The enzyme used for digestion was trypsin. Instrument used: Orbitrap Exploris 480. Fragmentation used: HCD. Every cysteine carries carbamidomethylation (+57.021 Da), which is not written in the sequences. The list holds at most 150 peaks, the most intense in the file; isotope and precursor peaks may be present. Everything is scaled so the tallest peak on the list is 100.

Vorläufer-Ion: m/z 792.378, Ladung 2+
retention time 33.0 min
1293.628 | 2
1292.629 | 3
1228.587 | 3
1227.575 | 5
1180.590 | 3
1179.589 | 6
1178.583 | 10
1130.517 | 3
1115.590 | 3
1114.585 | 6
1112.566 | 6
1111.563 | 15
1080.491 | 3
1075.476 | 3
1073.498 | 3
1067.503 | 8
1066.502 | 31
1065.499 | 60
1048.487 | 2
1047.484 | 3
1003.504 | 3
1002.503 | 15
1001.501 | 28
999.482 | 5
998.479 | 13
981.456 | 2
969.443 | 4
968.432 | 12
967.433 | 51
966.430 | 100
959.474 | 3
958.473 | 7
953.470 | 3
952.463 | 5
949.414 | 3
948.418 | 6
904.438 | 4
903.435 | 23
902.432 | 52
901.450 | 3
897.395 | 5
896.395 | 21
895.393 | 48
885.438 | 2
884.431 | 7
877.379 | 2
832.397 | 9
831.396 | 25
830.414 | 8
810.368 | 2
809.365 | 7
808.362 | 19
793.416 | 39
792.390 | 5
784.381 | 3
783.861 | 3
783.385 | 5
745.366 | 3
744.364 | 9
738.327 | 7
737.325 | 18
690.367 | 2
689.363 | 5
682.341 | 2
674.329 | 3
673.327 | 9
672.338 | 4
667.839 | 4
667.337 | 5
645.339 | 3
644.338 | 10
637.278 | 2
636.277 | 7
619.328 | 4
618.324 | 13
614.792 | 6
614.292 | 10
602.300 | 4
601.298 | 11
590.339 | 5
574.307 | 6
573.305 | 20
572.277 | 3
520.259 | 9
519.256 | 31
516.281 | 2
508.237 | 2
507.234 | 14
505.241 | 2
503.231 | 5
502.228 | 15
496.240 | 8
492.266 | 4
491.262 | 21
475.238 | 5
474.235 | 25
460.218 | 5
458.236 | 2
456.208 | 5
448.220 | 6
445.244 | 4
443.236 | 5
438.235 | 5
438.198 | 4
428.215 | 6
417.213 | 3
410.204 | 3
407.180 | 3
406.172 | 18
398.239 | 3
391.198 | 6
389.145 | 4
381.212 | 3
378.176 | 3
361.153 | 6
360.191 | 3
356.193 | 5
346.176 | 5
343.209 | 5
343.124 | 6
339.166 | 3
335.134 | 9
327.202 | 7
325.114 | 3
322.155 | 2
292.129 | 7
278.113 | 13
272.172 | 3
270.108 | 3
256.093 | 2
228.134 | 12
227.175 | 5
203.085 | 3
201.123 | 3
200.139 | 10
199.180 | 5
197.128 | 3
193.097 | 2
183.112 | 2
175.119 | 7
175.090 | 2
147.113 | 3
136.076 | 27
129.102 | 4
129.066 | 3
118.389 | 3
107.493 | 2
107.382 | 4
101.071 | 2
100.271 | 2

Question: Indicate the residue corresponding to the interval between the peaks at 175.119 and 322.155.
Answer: Difference 147.036, in line with methionine (M) with oxidation (residue mass 147.035).

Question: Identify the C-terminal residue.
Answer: The residue is arginine (R).

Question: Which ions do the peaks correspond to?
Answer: 101.071 (a2), 129.066 (b2), 136.076 (immonium Y), 175.119 (y1), 200.139 (NL-CO internal), 228.134 (NL internal), 278.113 (YN internal), 292.129 (b3), 322.155 (y2), 327.202 (NLV internal), 335.134 (GYN internal), 378.176 (a4), 389.145 (b4-NH3), 391.198 (YNL internal), 398.239 (NLVA internal), 406.172 (b4), 443.236 (y4-CH4SO), 448.220 (GYNL internal), 491.262 (a5), 492.266 (a5 isotope), 502.228 (b5-NH3), 503.231 (b5-NH3 isotope), 507.234 (y4), 508.237 (y4 isotope), 519.256 (b5), 520.259 (b5 isotope), 572.277 (y5-CH4SO), 601.298 (b6-NH3), 602.300 (b6-NH3 isotope), 618.324 (b6), 619.328 (b6 isotope), 636.277 (y5), 637.278 (y5 isotope), 672.338 (b7-NH3), 673.327 (y6-CH4SO), 674.329 (y6-CH4SO isotope), 689.363 (b7), 690.367 (b7 isotope), 737.325 (y6), 738.327 (y6 isotope), 744.364 (y7-CH4SO), 745.366 (y7-CH4SO isotope), 783.861 (prec-NH3++), 808.362 (y7), 809.365 (y7 isotope), 810.368 (y7 2nd isotope), 831.396 (y8-CH4SO), 832.397 (y8-CH4SO isotope), 877.379 (y8-H2O), 895.393 (y8), 896.395 (y8 isotope), 897.395 (y8 2nd isotope), 902.432 (y9-CH4SO), 903.435 (y9-CH4SO isotope), 904.438 (y9-CH4SO 2nd isotope), 948.418 (y9-H2O), 949.414 (y9-H2O isotope), 966.430 (y9), 967.433 (y9 isotope), 968.432 (y9 2nd isotope), 969.443 (y9 3rd isotope), 1001.501 (y10-CH4SO), 1002.503 (y10-CH4SO isotope), 1003.504 (y10-CH4SO 2nd isotope), 1047.484 (y10-H2O), 1048.487 (y10-H2O isotope), 1065.499 (y10), 1066.502 (y10 isotope), 1067.503 (y10 2nd isotope), 1114.585 (y11-CH4SO), 1115.590 (y11-CH4SO isotope), 1178.583 (y11), 1179.589 (y11 isotope), 1180.590 (y11 2nd isotope), 1292.629 (y12), 1293.628 (y12 isotope)

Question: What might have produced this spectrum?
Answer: AGYNLVASATEGQM(ox)R 99%

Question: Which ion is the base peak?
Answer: The ion at m/z 966.430 is y9, corresponding to the last 9 residues (ASATEGQMR), charge 1+.